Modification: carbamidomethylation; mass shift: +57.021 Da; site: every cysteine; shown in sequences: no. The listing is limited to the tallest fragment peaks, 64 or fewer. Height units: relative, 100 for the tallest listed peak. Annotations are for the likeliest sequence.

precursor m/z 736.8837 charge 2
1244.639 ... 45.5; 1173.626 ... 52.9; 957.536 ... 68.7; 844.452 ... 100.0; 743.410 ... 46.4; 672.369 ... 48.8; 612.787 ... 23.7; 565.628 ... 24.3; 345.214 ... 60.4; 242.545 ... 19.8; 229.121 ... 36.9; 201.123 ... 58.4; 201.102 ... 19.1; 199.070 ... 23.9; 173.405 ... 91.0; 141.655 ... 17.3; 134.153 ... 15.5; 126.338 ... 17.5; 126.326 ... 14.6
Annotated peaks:
201.123 a2
229.121 b2
345.214 y3
672.369 y7
743.410 y8
844.452 y9
957.536 y10
1173.626 y12
1244.639 y13
Hits:
  EVASELTAANAAPTK	very high
Formula: C62H105N17O24
Theoretical neutral mass: 1471.7518 Da
Bond coverage: 7 of 14
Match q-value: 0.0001
Source protein: Heme-binding protein A (hbpA, A0A0D8FTQ9)
Location: 441-455
Taxon: Ferrimicrobium acidiphilum
Precursor neutral mass: 1471.753 Da
Termini: one end was not made by the enzyme
Order not fixed by the main ion series: E1-V2, S4-E5, A9-A12, P13-K15

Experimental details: Species: Ferrimicrobium acidiphilum DSM 19497. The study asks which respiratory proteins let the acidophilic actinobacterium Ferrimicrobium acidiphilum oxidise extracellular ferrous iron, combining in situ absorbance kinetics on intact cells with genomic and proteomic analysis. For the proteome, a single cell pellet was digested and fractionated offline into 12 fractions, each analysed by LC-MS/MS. Sample conditions: strain: DSM 19497; material: cells. Protease: trypsin. Instrument: Orbitrap Fusion, HCD.